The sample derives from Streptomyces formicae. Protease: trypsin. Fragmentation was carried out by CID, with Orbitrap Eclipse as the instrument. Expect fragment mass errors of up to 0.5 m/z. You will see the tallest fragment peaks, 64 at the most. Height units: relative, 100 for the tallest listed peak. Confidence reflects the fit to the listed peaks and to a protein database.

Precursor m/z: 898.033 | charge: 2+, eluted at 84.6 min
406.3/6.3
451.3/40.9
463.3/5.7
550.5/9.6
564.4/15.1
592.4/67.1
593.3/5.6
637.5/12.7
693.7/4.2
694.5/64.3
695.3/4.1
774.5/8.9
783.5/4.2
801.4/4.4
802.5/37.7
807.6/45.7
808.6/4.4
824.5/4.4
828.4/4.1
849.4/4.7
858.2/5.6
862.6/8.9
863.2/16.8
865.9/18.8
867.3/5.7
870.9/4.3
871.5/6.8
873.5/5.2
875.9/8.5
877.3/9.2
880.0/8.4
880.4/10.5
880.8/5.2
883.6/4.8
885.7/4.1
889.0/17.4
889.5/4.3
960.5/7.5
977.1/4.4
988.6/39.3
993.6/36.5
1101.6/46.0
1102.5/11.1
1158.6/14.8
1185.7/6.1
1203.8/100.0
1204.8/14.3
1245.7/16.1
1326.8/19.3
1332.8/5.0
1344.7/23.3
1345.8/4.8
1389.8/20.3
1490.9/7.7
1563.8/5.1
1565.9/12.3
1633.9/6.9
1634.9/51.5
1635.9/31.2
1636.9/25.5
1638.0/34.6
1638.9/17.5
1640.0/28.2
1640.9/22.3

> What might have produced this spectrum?
[TMTpro]-TGEPLWLGSVK[TMTpro] [99%]

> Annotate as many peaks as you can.
406.3 [b_1] | 451.3 [y_1] | 463.3 [b_2] | 550.5 [y_2] | 564.4 [a_3] | 592.4 [b_3] | 593.3 [b_3 13C] | 637.5 [y_3] | 694.5 [y_4] | 774.5 [a_5] | 802.5 [b_5] | 807.6 [y_5] | 808.6 [y_5 13C] | 889.0 [prec-18^2] | 960.5 [a_6] | 988.6 [b_6] | 993.6 [y_6] | 1101.6 [b_7] | 1102.5 [b_7 13C] | 1158.6 [b_8] | 1185.7 [y_8-18] | 1203.8 [y_8] | 1204.8 [y_8 13C] | 1245.7 [b_9] | 1326.8 [b_10-18] | 1332.8 [y_9] | 1344.7 [b_10] | 1345.8 [b_10 13C] | 1389.8 [y_10]

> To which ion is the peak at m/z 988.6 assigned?
mz=988.6; ion=b_6; description=the first 6 residues (TGEPLW), charge 1+